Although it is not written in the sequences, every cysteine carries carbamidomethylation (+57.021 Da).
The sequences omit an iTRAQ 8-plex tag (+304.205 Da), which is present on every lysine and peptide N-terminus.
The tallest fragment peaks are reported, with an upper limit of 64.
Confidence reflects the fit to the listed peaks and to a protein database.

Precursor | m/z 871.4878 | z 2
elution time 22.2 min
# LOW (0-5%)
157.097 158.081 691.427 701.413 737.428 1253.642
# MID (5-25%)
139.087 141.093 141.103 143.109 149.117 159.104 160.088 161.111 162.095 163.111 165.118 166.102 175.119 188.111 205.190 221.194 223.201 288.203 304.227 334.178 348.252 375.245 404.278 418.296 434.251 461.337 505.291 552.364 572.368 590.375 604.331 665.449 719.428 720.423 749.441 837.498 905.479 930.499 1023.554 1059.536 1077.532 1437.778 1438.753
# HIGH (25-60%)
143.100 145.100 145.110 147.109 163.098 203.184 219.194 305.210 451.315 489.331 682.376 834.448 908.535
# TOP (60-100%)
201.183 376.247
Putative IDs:
1. ALTEN(deam)AGDITK, probability 99%
Precursor error: -6.2 ppm
Backbone bonds with an ion: 9 of 10
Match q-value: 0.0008
Protein match: Elongation factor Ts (tsf, B0JTL3)
Protein's organism: Microcystis aeruginosa
Precursor neutral mass: 1740.961 Da
Identified fragments:
451.315: y1+ +K
552.364: y2+ +T
665.449: y3+ +I
837.498: y5+ +GD
908.535: y6+ +A
1023.554: y7+ +N(deam)
1253.642: y9+ +TE
376.247: b1+ +A
489.331: b2+ +L
590.375: b3+ +T
719.428: b4+ +E
834.448: b5+ +N(deam)
905.479: b6+ +A
1077.532: b8+ +GD
572.368: b3-H2O+
701.413: b4-H2O+
1059.536: b8-H2O+
348.252: a1+
461.337: a2+
691.427: a4+
305.210: whole tag

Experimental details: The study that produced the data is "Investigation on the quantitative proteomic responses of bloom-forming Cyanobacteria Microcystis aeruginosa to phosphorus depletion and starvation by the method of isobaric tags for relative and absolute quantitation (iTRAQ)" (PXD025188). The origin of the sample is Microcystis aeruginosa. Sample details: strain: FACHB-905; material: cells; medium: BG-11 with varied phosphorus; time: 7 days; mixed conditions: phosphorus 5.4 mg/L (2 replicates), 0.054 mg/L (3 replicates), 0 mg/L (3 replicates); fraction: SCX fraction 5. Enzyme used for proteolysis: trypsin. Acquisition details: instrument Q Exactive HF, fragmentation HCD.